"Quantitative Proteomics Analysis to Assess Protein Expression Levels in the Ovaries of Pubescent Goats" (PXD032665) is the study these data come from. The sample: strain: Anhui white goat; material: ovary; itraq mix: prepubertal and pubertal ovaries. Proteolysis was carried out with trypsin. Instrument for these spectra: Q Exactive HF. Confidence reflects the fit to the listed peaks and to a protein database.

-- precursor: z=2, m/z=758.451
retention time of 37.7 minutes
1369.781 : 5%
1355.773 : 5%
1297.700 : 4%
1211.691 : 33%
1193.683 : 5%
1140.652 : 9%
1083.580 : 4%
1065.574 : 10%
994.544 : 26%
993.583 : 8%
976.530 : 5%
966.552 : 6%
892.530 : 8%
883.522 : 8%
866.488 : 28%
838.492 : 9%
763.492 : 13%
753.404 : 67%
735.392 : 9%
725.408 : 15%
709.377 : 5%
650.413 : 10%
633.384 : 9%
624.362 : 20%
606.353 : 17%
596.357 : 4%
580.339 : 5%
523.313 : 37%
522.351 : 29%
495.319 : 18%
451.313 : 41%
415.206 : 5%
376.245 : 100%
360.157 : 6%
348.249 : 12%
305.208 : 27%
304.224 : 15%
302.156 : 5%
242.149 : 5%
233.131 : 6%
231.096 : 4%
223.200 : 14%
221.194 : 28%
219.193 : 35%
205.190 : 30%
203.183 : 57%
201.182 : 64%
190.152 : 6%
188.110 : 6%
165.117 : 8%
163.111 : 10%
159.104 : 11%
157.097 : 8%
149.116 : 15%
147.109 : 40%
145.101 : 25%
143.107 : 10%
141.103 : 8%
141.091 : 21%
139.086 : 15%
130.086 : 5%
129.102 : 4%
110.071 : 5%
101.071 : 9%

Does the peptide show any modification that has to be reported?
Yes - an iTRAQ 8-plex tag on the N-terminus and an iTRAQ 8-plex tag on K8.

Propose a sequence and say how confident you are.
[iTRAQ8plex]-AFTELQAK[iTRAQ8plex]
Reliability: secure, 99%

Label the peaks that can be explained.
{"376.245": "b1", "753.404": "b4", "451.313": "y1", "523.313": "b2", "522.351": "y2", "866.488": "b5", "305.208": "whole tag", "994.544": "b6", "624.362": "b3", "495.319": "a2", "606.353": "b3-H2O", "725.408": "a4", "763.492": "y4", "348.249": "a1", "1065.574": "b7", "650.413": "y3", "1140.652": "y7", "838.492": "a5", "735.392": "b4-H2O", "101.071": "imm Q", "633.384": "y3-NH3", "892.530": "y5", "993.583": "y6", "966.552": "a6", "242.149": "internal-LQ", "976.530": "b6-H2O", "231.096": "internal-TE", "596.357": "a3"}

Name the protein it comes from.
Prefoldin subunit 1 (PFDN1, A0A8C2P9E5), residues 16 to 23.

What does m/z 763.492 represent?
m/z 763.492 represents y4, namely the last 4 residues (LQAK), charge 1+.

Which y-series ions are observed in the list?
y1, y2, y3, y4, y5, y6 and y7.

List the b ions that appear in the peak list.
b1, b2, b3, b4, b5, b6 and b7.